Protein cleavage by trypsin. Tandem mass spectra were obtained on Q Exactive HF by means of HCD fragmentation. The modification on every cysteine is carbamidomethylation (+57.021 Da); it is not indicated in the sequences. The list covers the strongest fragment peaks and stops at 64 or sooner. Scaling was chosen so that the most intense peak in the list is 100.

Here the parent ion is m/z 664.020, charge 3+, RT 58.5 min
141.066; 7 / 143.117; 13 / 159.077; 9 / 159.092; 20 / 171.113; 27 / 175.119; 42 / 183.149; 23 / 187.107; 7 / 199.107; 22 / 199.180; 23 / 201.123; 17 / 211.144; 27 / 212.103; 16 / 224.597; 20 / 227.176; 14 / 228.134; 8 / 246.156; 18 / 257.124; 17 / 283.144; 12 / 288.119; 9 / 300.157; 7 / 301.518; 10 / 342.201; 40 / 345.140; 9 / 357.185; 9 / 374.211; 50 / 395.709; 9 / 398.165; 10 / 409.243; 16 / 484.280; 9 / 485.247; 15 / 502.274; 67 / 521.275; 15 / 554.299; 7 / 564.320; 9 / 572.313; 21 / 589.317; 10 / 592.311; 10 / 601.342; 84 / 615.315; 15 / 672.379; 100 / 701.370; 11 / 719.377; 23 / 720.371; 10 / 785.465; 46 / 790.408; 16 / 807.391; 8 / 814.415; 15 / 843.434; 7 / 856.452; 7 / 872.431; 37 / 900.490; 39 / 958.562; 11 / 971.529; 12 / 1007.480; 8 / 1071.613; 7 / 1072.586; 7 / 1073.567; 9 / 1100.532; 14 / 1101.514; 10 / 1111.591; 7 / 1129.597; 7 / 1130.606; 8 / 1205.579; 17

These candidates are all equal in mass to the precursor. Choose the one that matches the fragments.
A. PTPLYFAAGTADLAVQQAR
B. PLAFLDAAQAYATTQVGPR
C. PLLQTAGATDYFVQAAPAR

Choice A (PTPLYFAAGTADLAVQQAR).

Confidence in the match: near certain, 99%
Assigned peaks: 175.119 y1; 246.156 y2; 374.211 y3; 502.274 y4; 601.342 y5; 672.379 y6; 785.465 y7; 900.490 y8; 971.529 y9; 1072.586 y10; 1129.597 y11; 199.107 b2; 409.243 b4; 572.313 b5; 719.377 b6; 790.408 b7; 1205.579 b12; 357.185 y3-17; 485.247 y4-17; 1111.591 y11-18; 592.311 y12-17^2; 554.299 b5-18; 701.370 b6-18; 843.434 b8-18; 171.113 a2; 141.066 int. GT-18; 159.077 int. GT; 183.149 int. PL-28; 211.144 int. PL; 228.134 int. VQ; 257.124 int. QQ; 288.119 int. TAD; 300.157 int. ADL; 345.140 int. GTAD; 521.275 int. PLYF; 1130.606 y11 isotope